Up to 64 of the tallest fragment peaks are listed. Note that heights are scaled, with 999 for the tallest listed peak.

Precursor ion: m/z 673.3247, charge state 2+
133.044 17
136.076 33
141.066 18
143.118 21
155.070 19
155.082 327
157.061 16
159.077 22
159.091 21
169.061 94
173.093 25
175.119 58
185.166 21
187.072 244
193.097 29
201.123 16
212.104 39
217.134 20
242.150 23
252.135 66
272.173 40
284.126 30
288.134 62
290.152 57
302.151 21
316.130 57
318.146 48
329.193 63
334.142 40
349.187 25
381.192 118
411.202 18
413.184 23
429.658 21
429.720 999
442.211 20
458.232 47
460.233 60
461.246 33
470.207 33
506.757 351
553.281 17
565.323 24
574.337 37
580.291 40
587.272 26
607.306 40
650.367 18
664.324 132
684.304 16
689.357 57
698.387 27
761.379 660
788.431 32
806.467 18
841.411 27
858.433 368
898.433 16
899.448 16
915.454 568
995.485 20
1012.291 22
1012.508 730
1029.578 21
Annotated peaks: 155.082 internal PG; 159.077 a(2); 169.061 b(2)-H2O; 175.119 y(1); 187.072 b(2); 252.135 internal PGP; 272.173 y(2); 302.151 internal GFP; 316.130 b(3)-H2O; 329.193 y(3); 334.142 b(3); 349.187 internal PGPP; 381.192 y(7)²⁺; 413.184 b(4)-H2O; 429.720 y(8)²⁺; 458.232 y(9)²⁺; 460.233 y(4); 470.207 b(5)-H2O; 506.757 y(10)²⁺; 553.281 internal PGPPGF; 580.291 y(11)²⁺; 607.306 y(5); 664.324 y(6); 761.379 y(7); 841.411 y(8)-NH3; 858.433 y(8); 898.433 y(9)-NH3; 915.454 y(9); 995.485 y(10)-NH3; 1012.508 y(10)
Candidates, best first: {"EGFPGPPGFMGPR": "confident, 99%"}
Mods: none
Elemental formula: C62H88N16O16S
Monoisotopic mass: 1344.6285 Da
Error: +4.7 ppm
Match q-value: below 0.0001
Protein match: Collagen alpha-2(IV) chain (Col4a2, P08122)
Protein positions: 723-735
Species: Mus musculus
Observed mass: 1344.635 Da

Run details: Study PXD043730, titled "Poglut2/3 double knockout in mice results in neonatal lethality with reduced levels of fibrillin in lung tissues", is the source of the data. This one is from Mus musculus. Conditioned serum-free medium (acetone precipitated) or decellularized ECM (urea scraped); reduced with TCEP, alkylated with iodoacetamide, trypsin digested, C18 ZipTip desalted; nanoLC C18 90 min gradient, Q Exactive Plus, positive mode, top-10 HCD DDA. Cleaved with trypsin. Ion dissociation was performed by HCD.